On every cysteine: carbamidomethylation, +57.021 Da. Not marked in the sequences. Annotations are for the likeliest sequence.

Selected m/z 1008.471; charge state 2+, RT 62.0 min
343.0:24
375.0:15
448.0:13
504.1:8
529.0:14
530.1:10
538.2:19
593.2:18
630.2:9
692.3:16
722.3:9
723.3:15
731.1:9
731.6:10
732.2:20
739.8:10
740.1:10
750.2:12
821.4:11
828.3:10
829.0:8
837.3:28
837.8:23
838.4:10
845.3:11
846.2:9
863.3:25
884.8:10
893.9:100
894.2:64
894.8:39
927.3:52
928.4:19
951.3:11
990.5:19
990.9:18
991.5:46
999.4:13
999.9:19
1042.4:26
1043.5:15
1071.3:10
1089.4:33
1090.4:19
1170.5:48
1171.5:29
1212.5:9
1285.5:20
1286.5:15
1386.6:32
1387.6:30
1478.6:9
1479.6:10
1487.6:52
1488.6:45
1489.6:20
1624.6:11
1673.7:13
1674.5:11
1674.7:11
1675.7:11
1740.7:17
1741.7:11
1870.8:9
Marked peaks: y3 +VEK (375.0); y4 +Y (538.2); y6 +NA (723.3); y8 +GF (927.3); y9 +D (1042.4); y10 +K (1170.5); y11 +D (1285.5); y12 +T (1386.6); y13 +T (1487.6); y14 +W (1673.7); y14^2 (837.3); y15^2 +L (893.9); y16^2 +D (951.3); b3 +NDL (343.0); b4 +W (529.0); b5 +T (630.2); b6 +T (731.1); b9 +DKD (1089.4); b13 (1478.6); b13^2 (739.8); b14^2 +Y (821.4); b15 +V (1740.7); b7-H2O (828.3); b9-H2O (1071.3); b14-NH3 (1624.6); p-H2O^2 (999.4); y8 isotope (928.4); y9 isotope (1043.5); b9 isotope (1090.4); y10 isotope (1171.5); y11 isotope (1286.5); y12 isotope (1387.6); b13 isotope (1479.6); y13 isotope (1488.6); b15 isotope (1741.7)
Candidate peptides:
#1 NDLWTTDKDGFNAYVEK, 0.99
Modified residues: none
Chemical formula: C90H130N22O31
Monoisotopic mass: 2014.9272 Da
Matched intensity: 62%
Residues the ladder does not order: G10-F11, N12-A13, E16-K17

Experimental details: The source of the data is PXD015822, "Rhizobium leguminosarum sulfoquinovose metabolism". Sample: Rhizobium cf. leguminosarum. Recorded for this sample: material: whole cell lysate; treatment: sulfoquinovose. Proteolytic enzyme: trypsin. Precursors were fragmented using CID; instrument: LTQ Orbitrap Elite. Low-resolution MS/MS; allow 0.5 m/z on fragment masses.